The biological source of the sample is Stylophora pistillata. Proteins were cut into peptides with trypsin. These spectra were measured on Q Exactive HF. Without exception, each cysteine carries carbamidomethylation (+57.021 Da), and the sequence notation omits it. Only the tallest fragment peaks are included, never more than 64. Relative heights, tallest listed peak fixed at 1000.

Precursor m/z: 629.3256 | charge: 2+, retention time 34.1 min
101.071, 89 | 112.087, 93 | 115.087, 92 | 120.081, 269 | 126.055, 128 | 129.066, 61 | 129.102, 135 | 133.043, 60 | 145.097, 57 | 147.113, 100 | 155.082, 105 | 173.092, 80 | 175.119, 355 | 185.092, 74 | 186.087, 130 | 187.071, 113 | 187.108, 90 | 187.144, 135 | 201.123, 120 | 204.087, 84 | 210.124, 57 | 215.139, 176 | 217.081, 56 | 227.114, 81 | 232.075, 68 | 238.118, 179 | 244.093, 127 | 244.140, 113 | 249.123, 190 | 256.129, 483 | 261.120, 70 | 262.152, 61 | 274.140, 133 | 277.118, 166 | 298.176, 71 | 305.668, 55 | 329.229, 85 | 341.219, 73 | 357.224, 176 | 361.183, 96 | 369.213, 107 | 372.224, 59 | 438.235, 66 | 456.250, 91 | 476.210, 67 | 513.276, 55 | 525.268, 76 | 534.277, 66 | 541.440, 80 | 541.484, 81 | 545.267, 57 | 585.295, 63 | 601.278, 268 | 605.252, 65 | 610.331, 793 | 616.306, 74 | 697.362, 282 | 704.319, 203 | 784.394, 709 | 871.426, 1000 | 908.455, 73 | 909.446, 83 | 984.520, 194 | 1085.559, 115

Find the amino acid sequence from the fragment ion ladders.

Precursor: m/z 629.3256; charge: 2+; neutral mass: 1256.637 Da.

With water plus a proton (19.018) as the starting point, the y ladder from the C-terminus reads:
y1 175.119: +156.101 = R
y2 262.152: +87.033 = S
y 513.276: +251.124 = residues left unassigned
y 610.331: +97.055 = P
y 697.362: +87.031 = S
y 784.394: +87.032 = S
y 871.426: +87.032 = S
y 984.520: +113.094 = L/I
y 1085.559: +101.039 = T
Last y -> MH+ (whole peptide): 172.08 = possibly A + T (order not shown)

The b ions, taken from the N-terminus, build up from a proton (1.007):
b2 173.092: +172.085 = possibly A + T (order not shown)
b3 274.140: +101.048 = T

Putting the steps together: [gap 172.085]TLSSSP[gap 251.124]SR. This is not a full sequence. Each L may be isoleucine.

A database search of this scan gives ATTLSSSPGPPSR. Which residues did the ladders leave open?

- AT: calculated 172.085, observed 172.085
- GPP: calculated 251.127, observed 251.124
Whole peptide: calculated 1256.636 Da, measured 1256.637.

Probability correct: 0.99
Annotated peaks:
* 112.087 = immonium R-NH3
* 145.097 = a2
* 155.082 = b2-H2O
* 173.092 = b2
* 175.119 = y1
* 185.092 = internal SP
* 187.144 = internal TL-CO
* 201.123 = internal LS
* 215.139 = internal TL
* 244.140 = y2-H2O
* 256.129 = b3-H2O
* 262.152 = y2
* 274.140 = b3
* 305.668 = y6++
* 369.213 = b4-H2O
* 513.276 = y5
* 534.277 = y11-H2O++
* 585.295 = y12-NH3++
* 610.331 = y6
* 697.362 = y7
* 784.394 = y8
* 871.426 = y9
* 984.520 = y10
* 1085.559 = y11